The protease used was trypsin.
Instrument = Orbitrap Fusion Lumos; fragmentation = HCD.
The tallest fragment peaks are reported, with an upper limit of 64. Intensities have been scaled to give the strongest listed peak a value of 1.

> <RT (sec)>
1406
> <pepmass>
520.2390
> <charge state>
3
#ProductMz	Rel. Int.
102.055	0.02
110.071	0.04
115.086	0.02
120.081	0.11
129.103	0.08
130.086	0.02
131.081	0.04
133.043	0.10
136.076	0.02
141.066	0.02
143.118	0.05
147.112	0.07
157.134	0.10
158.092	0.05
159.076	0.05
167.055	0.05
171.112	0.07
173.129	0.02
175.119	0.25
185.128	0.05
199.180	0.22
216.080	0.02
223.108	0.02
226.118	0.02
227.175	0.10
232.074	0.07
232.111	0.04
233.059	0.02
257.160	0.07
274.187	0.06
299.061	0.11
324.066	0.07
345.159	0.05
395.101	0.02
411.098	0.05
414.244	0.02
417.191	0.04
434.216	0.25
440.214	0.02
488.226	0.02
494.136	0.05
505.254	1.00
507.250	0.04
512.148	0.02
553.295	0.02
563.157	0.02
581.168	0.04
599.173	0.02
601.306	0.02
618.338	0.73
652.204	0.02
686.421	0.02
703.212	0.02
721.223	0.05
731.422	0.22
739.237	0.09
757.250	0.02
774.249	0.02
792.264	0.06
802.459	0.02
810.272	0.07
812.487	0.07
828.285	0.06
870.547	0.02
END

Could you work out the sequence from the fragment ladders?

The precursor at m/z 520.2390, charge 3+, has a neutral mass of 1557.695 Da.

In the y series, reading runs from the C-terminus and begins at water plus a proton (19.018):
y1 175.119: +156.101 = R
y2 274.187: +99.068 = V
y3 434.216: +160.029 = C(+57.02)
y4 505.254: +71.038 = A
y5 618.338: +113.084 = L/I
y6 731.422: +113.084 = L/I
y7 802.459: +71.037 = A
MH+ exceeds the last y ion by 756.24, corresponding to a gap, not read here

b series, N-terminal residue first, counted from a proton (1.007):
b 324.066: +323.059 = a gap, not read here
b 411.098: +87.032 = S
b 512.148: +101.050 = T
b 599.173: +87.025 = S
b 757.250: +158.077 = a gap consistent with A + S, or G + T
b 828.285: +71.035 = A

Together the steps give {323.059}STS{158.077}ALLAC(cam)VR, with each open stretch written as its mass. Read L as L or I.

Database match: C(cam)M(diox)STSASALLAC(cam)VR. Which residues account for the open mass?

323.059 = C(cam)M(diox) (calculated 323.061)
158.077 = AS (calculated 158.069)
Calculated mass 1557.695 Da; observed 1557.695 Da.

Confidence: 90%
Assigned peaks: 505.25 y(4) | 618.34 y(5) | 434.22 y(3) | 175.12 y(1) | 731.42 y(6) | 199.18 int LL-CO | 157.13 int AL-CO | 133.04 a(1) | 227.18 int LL | 739.24 b(7)-H2O | 324.07 b(2) | 257.16 y(2)-NH3 | 232.07 int AC(cam) | 810.27 b(8)-H2O | 274.19 y(2) | 828.29 b(8) | 185.13 int AL | 159.08 int SA | 494.14 b(4)-H2O | 411.10 b(3) | 345.16 int LAC(cam) | 158.09 y(1)-NH3 | 417.19 y(3)-NH3 | 581.17 b(5)-H2O | 131.08 int SA-CO | 802.46 y(7) | 512.15 b(4) | 141.07 int SA-H2O | 757.25 b(7) | 652.20 b(6)-H2O | 599.17 b(5) | 601.31 y(5)-NH3 | 488.23 y(4)-NH3